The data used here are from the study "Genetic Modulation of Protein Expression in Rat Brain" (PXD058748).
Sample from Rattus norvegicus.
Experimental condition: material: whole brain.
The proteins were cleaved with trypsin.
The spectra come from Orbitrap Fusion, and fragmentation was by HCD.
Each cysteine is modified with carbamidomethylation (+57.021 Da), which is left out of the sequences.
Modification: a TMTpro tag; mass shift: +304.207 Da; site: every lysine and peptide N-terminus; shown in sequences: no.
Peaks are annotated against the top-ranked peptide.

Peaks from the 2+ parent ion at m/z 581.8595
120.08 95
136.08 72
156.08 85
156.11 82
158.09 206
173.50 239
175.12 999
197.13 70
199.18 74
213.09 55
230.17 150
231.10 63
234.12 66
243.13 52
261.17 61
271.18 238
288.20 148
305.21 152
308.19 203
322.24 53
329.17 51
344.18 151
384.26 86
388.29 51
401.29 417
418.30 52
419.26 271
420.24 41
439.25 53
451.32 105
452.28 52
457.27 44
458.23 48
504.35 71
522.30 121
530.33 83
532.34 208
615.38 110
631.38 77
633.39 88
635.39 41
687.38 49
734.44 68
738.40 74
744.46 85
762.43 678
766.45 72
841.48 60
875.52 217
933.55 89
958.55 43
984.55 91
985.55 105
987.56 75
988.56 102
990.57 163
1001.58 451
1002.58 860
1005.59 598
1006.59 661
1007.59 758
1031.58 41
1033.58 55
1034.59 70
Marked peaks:
mz,ion
175.12,y1
288.20,y2
401.29,y3
530.33,y4
631.38,y5
744.46,y6
419.26,b1
532.34,b2
633.39,b3
762.43,b4
875.52,b5
158.09,y1-NH3
271.18,y2-NH3
384.26,y3-NH3
615.38,b3-H2O
504.35,a2
734.44,a4
344.18,LTE internal
457.27,LTEL internal
305.21,whole tag
Rank 1: NLTELLR (near certain, 99%)
Mods: only the fixed ones | Share of listed intensity explained: 41% | Backbone bonds with an ion: 6 of 6 | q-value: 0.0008 | Precursor neutral mass: 1161.704 Da | Order taken from the database: none